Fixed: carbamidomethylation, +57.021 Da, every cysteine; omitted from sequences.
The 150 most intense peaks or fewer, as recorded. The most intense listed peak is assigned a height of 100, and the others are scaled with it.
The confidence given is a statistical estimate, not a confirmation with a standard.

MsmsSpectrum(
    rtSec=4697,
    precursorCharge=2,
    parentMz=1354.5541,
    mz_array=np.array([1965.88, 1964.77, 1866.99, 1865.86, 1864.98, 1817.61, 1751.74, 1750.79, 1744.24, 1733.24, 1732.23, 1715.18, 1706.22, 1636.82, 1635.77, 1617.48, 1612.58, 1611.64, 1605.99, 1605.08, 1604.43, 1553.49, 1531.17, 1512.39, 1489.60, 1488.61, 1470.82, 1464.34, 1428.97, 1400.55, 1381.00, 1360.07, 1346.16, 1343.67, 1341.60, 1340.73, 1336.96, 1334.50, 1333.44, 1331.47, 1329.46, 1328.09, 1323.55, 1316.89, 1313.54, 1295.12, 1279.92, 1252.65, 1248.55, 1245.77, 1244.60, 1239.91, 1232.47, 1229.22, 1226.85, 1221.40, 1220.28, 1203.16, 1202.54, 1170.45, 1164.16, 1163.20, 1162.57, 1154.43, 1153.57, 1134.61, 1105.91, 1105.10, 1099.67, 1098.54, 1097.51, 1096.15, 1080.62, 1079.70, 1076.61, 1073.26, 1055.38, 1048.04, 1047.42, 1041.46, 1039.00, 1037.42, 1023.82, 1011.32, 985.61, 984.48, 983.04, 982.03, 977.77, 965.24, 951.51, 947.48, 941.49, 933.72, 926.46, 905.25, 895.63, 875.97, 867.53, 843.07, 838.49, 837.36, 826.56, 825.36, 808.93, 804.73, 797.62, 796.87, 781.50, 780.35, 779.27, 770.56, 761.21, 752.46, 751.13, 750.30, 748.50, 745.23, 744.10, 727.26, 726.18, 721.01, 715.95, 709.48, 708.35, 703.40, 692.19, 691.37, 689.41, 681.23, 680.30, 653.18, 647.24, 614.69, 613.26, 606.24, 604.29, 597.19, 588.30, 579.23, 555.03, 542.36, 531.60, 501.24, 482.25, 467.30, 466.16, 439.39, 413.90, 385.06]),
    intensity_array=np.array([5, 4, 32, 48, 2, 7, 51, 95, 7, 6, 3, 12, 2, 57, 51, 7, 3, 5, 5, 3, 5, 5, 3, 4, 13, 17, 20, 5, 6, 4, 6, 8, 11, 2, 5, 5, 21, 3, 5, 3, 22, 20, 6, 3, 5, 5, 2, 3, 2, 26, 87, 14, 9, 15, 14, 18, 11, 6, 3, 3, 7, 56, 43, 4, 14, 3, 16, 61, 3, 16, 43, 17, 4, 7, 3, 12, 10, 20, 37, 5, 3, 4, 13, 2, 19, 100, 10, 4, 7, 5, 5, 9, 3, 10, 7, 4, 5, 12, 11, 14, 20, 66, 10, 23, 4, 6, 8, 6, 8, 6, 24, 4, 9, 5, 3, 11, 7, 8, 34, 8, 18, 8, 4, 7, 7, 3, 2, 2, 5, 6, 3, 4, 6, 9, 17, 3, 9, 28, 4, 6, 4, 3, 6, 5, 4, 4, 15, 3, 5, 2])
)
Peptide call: [Gln->pyro-Glu]-QTGDDDEVDDFEDFIFSHFFGDK (confident)
Molecular formula: C122H158N26O45
Cleavages seen: 17 of 22
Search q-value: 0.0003
From protein: Pre-B-cell leukemia transcription factor-interacting protein 1 (Pbxip1, A2VD12)
Position in protein: 665-687
Species: Rattus norvegicus
Stretches of unproven order: Q1-T2, G3-D4, F20-K23
Matched peaks: b4 at 385.06, y4 at 466.16, y4 isotope at 467.30, b5-H2O at 482.25, b6-H2O at 597.19, y5 at 613.26, y11^2+ at 680.30, b7-H2O at 726.18, b7 at 744.10, b7 isotope at 745.23, y6 at 750.30, y6 isotope at 751.13, b8-H2O at 825.36, b8-H2O isotope at 826.56, y7 at 837.36, y7 isotope at 838.49, y14^2+ at 875.97, y15^2+ at 933.72, y16^2+ at 983.04, y8 at 984.48, y8 isotope at 985.61, y17^2+ at 1047.42, b10-H2O at 1055.38, b10 at 1073.26, y18-H2O^2+ at 1096.15, y9 at 1097.51, y9 isotope at 1098.54, y18^2+ at 1105.10, y19-H2O^2+ at 1153.57, y19^2+ at 1162.57, b11 or y20^2+ at 1220.28, y10 at 1244.60, y10 isotope at 1245.77, y21^2+ at 1248.55, b12-H2O at 1331.47, y11-H2O at 1341.60, y12 at 1488.61, y12 isotope at 1489.60, b14 at 1611.64, b14 isotope at 1612.58, y13 at 1635.77, y13 isotope at 1636.82, y14 at 1750.79, y14 isotope at 1751.74, y15 at 1865.86, y15 isotope at 1866.99

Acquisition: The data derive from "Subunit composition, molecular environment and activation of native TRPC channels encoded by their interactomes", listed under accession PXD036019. Species in the dataset: Mus musculus and Rattus norvegicus. Recorded for this sample: material: brain plasma membrane-enriched fraction; extract: solubilised in ComplexioLyte CL-91. The proteins underwent trypsin digestion. Expect fragment mass errors of up to 0.5 m/z.